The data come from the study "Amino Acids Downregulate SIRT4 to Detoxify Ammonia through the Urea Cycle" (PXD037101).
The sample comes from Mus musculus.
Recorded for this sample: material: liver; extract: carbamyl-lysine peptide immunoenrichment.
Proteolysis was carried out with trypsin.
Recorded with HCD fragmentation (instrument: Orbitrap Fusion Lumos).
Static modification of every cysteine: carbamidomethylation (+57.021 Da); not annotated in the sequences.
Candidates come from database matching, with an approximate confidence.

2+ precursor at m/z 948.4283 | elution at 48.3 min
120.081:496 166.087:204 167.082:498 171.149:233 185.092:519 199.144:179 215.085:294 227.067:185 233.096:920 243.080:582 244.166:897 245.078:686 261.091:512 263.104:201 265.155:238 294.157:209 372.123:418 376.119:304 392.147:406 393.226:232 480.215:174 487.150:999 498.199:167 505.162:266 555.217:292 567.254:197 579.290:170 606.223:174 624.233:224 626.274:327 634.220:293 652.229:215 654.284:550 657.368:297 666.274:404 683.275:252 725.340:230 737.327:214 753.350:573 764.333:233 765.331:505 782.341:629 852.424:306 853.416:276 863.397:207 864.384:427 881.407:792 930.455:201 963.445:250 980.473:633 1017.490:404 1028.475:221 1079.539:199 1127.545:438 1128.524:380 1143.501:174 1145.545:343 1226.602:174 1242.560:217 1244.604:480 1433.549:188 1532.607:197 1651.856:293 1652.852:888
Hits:
#1 EMEDFVQSSGEHGVVVF, 0.99
PTMs: none | Error: +0.7 ppm | Explained intensity: 36% | Backbone bonds with an ion: 11 of 16 | Source protein: UDP-glucuronosyltransferase (Ugt2b36, Q3UEP4) | Protein's organism: Mus musculus | Precursor neutral mass: 1894.842 Da | Peptide ends: one end was not made by the enzyme | Order taken from the database: E1-M2, E3-D4, S9-E11, H12-G13
Marked peaks: F immonium (120.08); y1 (166.09); a2 (233.10); b2-H2O (243.08); b2 (261.09); y2 (265.16); b3-H2O (372.12); b4-H2O (487.15); b4 (505.16); a5 (624.23); b5-H2O (634.22); b5 (652.23); y6 (657.37); y9 (930.46); y10 (1017.49); y11-H2O (1127.55); y11-NH3 (1128.52); y11 (1145.55); y12-H2O (1226.60); y12 (1244.60); b13 (1433.55); b14 (1532.61)